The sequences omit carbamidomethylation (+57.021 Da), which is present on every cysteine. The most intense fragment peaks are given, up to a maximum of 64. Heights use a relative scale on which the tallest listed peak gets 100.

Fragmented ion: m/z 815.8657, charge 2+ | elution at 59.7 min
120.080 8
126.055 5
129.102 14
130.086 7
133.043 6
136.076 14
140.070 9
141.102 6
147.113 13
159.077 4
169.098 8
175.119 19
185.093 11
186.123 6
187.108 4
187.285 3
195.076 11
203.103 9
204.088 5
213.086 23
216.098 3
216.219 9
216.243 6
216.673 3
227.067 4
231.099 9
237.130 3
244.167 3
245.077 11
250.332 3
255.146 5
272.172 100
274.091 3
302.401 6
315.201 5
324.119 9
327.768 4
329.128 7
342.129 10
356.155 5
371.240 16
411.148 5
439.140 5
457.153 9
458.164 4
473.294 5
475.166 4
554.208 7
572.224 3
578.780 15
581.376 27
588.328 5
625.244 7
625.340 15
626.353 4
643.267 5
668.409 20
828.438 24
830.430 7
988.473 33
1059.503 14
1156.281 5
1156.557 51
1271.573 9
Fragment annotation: 133.043 [C(cam) immonium], 141.102 [int. PA-CO], 169.098 [int. PA], 175.119 [y1], 185.093 [int. SP], 203.103 [a2], 213.086 [b2-H2O], 227.067 [int. ED-H2O], 231.099 [b2], 245.077 [int. ED], 255.146 [y2-NH3], 272.172 [y2], 329.128 [int. PAC], 342.129 [b3-H2O], 371.240 [y3], 457.153 [b4-H2O], 475.166 [b4], 554.208 [b5-H2O], 572.224 [b5], 578.780 [y10 2+], 581.376 [y5], 625.244 [b6-H2O], 668.409 [y6], 828.438 [y7], 988.473 [y8], 1059.503 [y9], 1156.557 [y10], 1271.573 [y11]
Sequences that fit: {"ETEDPACCSPIVPR": "99%"}
Modifications: only the fixed ones; Share of listed intensity explained: 68%; Backbone bonds with an ion: 11 of 13; Source protein: Peptidoglycan recognition protein 1 (PGLYRP1, O75594); Measured neutral mass: 1629.717 Da; Peptide ends: one end was not made by the enzyme

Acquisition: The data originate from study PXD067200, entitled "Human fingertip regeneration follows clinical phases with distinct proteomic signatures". Source organism: Homo sapiens. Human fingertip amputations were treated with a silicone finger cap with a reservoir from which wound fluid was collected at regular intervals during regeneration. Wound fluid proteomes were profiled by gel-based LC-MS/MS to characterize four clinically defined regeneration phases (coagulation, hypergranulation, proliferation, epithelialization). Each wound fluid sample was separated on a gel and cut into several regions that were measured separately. Recorded for this sample: material: wound fluid; clinical group: fingertip amputation wound; treatment: silicone finger cap. Peptides were produced with trypsin as the protease. Instrument = Q Exactive HF.